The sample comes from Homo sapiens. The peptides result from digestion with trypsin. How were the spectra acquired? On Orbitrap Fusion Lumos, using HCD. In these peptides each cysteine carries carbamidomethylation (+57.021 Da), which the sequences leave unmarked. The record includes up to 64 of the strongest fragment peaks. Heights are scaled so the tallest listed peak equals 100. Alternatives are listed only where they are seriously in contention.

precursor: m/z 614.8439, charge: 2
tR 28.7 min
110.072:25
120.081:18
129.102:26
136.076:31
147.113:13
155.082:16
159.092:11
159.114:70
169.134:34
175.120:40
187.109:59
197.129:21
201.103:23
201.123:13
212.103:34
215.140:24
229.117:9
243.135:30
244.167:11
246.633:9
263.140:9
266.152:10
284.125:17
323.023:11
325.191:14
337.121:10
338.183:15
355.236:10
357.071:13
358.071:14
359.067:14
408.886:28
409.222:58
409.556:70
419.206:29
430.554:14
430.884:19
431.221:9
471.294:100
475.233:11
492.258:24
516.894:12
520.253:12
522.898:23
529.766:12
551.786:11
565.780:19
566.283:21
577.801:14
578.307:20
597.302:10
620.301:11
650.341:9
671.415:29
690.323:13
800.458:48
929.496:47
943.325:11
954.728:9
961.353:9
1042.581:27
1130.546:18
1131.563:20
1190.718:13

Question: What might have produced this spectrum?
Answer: VSIEEPEGKLK, secure

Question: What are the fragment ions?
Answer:
  159.114 a2
  187.109 b2
  800.458 y7
  929.496 y8
  671.415 y6
  1042.581 y9
  129.102 y1-H2O
  284.125 int(PEG)
  147.113 y1